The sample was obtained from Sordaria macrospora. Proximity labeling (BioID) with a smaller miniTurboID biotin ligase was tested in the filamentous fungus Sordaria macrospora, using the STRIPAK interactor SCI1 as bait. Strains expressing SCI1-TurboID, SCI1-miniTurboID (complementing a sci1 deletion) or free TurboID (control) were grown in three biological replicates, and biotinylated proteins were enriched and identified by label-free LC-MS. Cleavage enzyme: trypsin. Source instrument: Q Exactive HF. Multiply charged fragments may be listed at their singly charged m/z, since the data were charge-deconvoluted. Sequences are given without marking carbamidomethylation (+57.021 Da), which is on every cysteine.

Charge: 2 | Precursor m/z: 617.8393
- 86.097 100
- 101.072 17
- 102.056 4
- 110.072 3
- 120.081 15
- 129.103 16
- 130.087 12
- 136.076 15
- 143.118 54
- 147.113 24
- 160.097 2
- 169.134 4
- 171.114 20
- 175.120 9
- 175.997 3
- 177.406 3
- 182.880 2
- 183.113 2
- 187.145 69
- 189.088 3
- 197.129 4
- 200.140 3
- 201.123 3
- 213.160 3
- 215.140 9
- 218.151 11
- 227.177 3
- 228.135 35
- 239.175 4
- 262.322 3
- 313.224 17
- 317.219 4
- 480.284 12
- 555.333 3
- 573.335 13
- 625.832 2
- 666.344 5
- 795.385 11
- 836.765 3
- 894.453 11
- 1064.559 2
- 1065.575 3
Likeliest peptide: GLGLVEADYGIK
Confidence: 99%
Modified residues: none
Calculated mass: 1233.6605 Da
Matched intensity: 61%
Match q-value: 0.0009
From protein: Vacuolar protein sorting-associated protein 17 (SMACR_07366, A0A8S8ZS11)
Protein positions: 358-369
Protein's organism: Sordaria macrospora
Neutral mass: 1233.664 Da
Order not shown by the fragments: G1-L2, A7-D8, G10-I11
Peak annotations: 86.10 imm(L/I); 143.12 a2; 228.14 b3; 147.11 y1; 171.11 b2; 129.10 y1-H2O; 136.08 imm(Y); 480.28 y4; 130.09 y1-NH3; 894.45 y8; 795.39 y7; 666.34 y6; 317.22 y3; 102.06 imm(E); 200.14 a3; 213.16 internal LV; 1064.56 y10